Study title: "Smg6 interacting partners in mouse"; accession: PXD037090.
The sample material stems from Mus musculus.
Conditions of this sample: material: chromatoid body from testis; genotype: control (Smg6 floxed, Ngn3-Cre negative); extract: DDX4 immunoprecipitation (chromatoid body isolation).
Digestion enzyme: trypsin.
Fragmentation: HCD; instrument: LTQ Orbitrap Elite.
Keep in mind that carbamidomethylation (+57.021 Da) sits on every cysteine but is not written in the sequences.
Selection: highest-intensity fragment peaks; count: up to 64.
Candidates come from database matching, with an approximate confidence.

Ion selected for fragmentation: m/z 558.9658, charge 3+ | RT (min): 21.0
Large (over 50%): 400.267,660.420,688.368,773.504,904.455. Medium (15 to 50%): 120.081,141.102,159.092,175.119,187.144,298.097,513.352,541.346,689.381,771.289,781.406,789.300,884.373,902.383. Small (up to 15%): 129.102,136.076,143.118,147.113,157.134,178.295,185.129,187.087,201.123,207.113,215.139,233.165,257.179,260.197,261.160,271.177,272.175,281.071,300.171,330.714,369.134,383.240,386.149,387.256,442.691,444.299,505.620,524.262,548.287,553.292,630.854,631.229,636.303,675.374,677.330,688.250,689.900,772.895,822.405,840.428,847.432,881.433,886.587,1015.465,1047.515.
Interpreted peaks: 175.119 is y1 | 400.267 is y3 | 513.352 is y4 | 257.179 is y4^2 | 660.420 is y5 | 330.714 is y5^2 | 773.504 is y6 | 387.256 is y6^2 | 886.587 is y7 | 505.620 is y13^3 | 298.097 is b2 | 369.134 is b3 | 631.229 is b5 | 688.250 is b6 | 789.300 is b7 | 902.383 is b8 | 1015.465 is b9 | 383.240 is y3-NH3 | 771.289 is b7-H2O | 386.149 is b7-H2O^2 | 884.373 is b8-H2O | 442.691 is b8-H2O^2 | 553.292 is parent-NH3^3 | 233.165 is int. LF-CO | 261.160 is int. LF | 120.081 is Imm-F
Ranking:
* CHAFDGTILFLPKR | firm, 99%
Molecular formula: C77H119N21O19S | Precursor mass error: +2.6 ppm | Explained intensity: 54% | Bond coverage: 11 of 13 | Measured neutral mass: 1673.876 Da | Residues whose order the peaks leave open: F4-D5, P12-K13
Probably mixed in: TLGGLEMELR, charge 2, m/z 559.80; its peaks: 215.139 is b2 | 548.287 is y4 | 677.330 is y5 | 847.432 is y7 | 904.455 is y8